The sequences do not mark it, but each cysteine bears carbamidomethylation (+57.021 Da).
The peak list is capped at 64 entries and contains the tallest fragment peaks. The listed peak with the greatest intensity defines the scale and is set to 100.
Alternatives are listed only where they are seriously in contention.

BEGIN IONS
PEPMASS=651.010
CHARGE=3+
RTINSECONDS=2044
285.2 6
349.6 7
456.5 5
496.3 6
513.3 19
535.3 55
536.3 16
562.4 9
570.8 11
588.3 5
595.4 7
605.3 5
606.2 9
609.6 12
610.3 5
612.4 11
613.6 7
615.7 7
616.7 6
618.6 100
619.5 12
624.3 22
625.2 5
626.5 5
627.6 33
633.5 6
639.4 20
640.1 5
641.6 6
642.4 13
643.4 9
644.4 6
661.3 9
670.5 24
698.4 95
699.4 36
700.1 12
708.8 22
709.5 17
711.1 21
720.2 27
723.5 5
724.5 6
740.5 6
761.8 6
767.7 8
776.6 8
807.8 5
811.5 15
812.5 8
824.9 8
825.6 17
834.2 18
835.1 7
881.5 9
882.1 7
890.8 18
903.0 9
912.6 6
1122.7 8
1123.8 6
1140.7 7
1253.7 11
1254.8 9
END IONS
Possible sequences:
1) GNIDIVQLDATLYPQYK: firm, 99%
Mods: none; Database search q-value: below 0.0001; Protein: ABC transporter substrate-binding protein (B2M23_13675, A0AAC9QVZ9); Organism: Eubacterium limosum; Precursor neutral mass: 1950.008 Da; Residues whose order the peaks leave open: G1-N2, L8-A10, P14-Y16
Fragment ions: 285.2 b3, 349.6 y5^2, 496.3 b5-17, 513.3 b5, 535.3 y4, 536.3 y4 iso1, 570.8 b11^2, 595.4 b6-17, 612.4 b6, 618.6 b12-18^2, 627.6 b12^2, 670.5 y11^2, 698.4 y5, 699.4 y5 iso1, 700.1 b13-18^2, 708.8 b13^2, 711.1 y12-18^2, 720.2 y12^2, 723.5 b7-17, 740.5 b7, 776.6 y13^2, 811.5 y6, 834.2 y14^2, 890.8 y15^2, 903.0 b16^2, 912.6 y7, 1122.7 b11-18, 1123.8 b11-18 iso1, 1140.7 b11, 1253.7 b12, 1254.8 b12 iso1

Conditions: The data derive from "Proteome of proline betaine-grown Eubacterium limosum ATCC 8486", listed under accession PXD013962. Species: Eubacterium limosum. Sample details: strain: ATCC 8486; material: cells; medium: defined medium with 50 mM proline betaine; treatment: growth substrate proline betaine. The sample was digested using trypsin. What were the spectra measured on? Orbitrap Fusion. The fragment scans are low resolution (about ±0.5 m/z).